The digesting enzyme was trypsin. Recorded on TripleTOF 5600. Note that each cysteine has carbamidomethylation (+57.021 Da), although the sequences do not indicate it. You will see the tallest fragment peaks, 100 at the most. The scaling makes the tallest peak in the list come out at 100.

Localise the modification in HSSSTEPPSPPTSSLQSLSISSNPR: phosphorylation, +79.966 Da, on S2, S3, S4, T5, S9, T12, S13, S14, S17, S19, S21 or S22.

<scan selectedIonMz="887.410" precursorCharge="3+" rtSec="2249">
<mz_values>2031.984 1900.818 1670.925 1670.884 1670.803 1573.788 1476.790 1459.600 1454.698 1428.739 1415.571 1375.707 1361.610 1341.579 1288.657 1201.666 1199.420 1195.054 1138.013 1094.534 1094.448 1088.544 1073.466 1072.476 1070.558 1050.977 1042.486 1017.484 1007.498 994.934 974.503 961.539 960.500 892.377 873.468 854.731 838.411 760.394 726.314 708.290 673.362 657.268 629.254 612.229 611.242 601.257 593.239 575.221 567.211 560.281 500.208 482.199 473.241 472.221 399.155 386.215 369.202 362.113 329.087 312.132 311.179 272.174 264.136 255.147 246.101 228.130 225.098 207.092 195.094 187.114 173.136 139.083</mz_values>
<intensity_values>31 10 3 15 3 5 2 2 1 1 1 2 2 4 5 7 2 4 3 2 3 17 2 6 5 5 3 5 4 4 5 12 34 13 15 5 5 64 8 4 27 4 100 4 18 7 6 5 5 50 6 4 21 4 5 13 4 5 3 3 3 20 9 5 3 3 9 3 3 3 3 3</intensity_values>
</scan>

The residue carrying it is S9: HSSSTEPPS(ph)PPTSSLQSLSISSNPR. The modification must be on S9, not on T12, to fit y14 at 1476.790, y15 at 1573.788 and y16 at 1670.884. S9 fits b6 at 629.254, b7 at 726.314 and y19 at 2031.984; the alternative, T5, fails to. Supporting ion data: y13 at 1375.707, y15 at 1573.788 and y16 at 1670.884. Fit: S9, not S13.

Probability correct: 95%
Labelled peaks: b6 629.254 | y7 760.394 | y5 560.281 | y9 960.500 | y19 2031.984 | y6 673.362 | y4 473.241 | y2 272.174 | b6-H2O 611.242 | y8 873.468 | y16 1670.884 | y3 386.215 | b9-H3PO4 892.377 | b18 1900.818 | b2 225.098 | b7 726.314 | a6 601.257 | y11 1201.666 | b5 500.208 | y2-NH3 255.147 | y15 1573.788 | y10-H2O 1070.558 | int(PPS(ph)) 362.113 | b4 399.155 | b20²⁺ 1050.977 | int(PPS(ph)PPT) 657.268 | b5-H2O 482.199 | b7-H2O 708.290 | y19-H2O²⁺ 1007.498 | b23²⁺ 1195.054 | b22²⁺ 1138.013 | b3 312.132 | b2-H2O 207.092 | y13 1375.707 | b14-H3PO4 1361.610 | b14 1459.600 | y14 1476.790